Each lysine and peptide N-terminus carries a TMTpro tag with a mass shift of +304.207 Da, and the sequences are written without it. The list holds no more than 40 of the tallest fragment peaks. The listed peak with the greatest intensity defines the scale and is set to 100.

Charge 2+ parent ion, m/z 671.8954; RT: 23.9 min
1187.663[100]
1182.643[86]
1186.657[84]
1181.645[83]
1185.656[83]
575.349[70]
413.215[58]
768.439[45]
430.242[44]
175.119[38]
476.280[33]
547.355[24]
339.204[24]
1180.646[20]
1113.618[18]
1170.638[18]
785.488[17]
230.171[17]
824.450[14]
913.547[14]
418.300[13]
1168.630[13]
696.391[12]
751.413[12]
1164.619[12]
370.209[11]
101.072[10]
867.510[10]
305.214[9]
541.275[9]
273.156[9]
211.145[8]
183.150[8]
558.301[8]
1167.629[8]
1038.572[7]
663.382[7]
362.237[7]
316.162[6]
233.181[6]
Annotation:
  175.12 y1
  430.24 y4
  558.30 y5
  768.44 y7
  867.51 y8
  362.24 b1
  476.28 b2
  575.35 b3
  785.49 b5
  913.55 b6
  316.16 y3-NH3
  413.22 y4-NH3
  541.28 y5-NH3
  751.41 y7-NH3
  547.36 a3
  663.38 prec-NH3++
  339.20 PLQ internal
  101.07 immonium Q
  305.21 intact tag
Putative peptide: GNVPLQPSAR
Chance of being right: 99%
Elemental formula: C52[13C]7H100N16[15N]2O17
Calculated monoisotopic mass: 1341.7689 Da
Precursor error: +5.4 ppm
Share of listed intensity explained: 41%
Organism: Mus musculus
Precursor neutral mass: 1341.776 Da
Order taken from the database: P4-L5, P7-A9

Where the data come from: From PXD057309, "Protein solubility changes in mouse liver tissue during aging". Source species: Mus musculus. The study examines how protein solubility changes in mouse liver with age, profiling soluble and insoluble (insolubilome) protein fractions. Liver tissue fractions from mice of different ages were TMT 18-plex labelled, pooled and fractionated, so each run holds all conditions. Recorded for this sample: run type: fraction series; material: liver; fraction: 31. Cleavage enzyme: trypsin. The instrument in this experiment was Orbitrap Exploris 480; ions were fragmented by HCD.